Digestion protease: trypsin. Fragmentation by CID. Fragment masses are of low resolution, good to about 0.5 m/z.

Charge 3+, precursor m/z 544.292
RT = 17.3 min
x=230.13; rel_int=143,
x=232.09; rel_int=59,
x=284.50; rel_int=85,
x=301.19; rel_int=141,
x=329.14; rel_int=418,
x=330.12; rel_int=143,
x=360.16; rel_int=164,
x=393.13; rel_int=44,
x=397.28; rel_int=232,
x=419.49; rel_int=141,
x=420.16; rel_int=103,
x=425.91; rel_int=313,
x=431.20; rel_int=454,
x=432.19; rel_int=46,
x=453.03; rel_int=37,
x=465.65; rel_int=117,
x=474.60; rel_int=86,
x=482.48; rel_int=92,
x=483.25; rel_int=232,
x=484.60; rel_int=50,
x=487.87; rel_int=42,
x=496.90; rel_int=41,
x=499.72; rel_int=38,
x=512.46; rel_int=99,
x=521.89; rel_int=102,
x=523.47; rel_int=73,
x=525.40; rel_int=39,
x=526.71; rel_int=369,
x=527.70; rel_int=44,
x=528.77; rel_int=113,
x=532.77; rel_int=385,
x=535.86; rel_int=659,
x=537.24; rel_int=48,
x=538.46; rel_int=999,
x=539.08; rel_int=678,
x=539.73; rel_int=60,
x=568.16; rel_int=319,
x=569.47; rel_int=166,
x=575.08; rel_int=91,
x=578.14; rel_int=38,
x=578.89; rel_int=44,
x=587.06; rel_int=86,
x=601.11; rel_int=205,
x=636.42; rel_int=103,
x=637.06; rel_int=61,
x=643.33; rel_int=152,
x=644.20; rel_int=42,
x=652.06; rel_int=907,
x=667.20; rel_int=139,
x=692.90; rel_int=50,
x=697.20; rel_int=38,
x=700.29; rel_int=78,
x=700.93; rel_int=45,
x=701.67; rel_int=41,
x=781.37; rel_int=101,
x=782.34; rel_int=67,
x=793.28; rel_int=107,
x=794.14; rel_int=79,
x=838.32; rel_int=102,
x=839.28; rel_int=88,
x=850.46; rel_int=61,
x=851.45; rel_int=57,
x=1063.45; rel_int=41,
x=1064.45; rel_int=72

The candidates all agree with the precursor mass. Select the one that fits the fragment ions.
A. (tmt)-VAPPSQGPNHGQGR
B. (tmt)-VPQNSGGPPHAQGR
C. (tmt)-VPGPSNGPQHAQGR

The answer is C. The b and y ions that match come to 8 for A, 14 for B and 22 for C.

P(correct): 99%
Ions assigned: y2 at 232.09 | y5++ or y8+++ at 284.50 | a1 at 301.19 | b1 at 329.14 | y3 at 360.16 | y7++ at 397.28 | b7++ at 419.49 | y8++ at 425.91 | y4 at 431.20 | y4 isotope at 432.19 | y9++ at 482.48 | b3 at 483.25 | y10++ at 526.71 | b9++ at 532.77 | p-H2O+++ at 538.46 | y5 at 568.16 | y11++ at 575.08 | b10++ at 601.11 | b11++ at 636.42 | y13++ at 652.06 | b5 at 667.20 | b12++ at 700.29 | b6 at 781.37 | y7 at 793.28 | b7 at 838.32 | y8 at 850.46 | b9 at 1063.45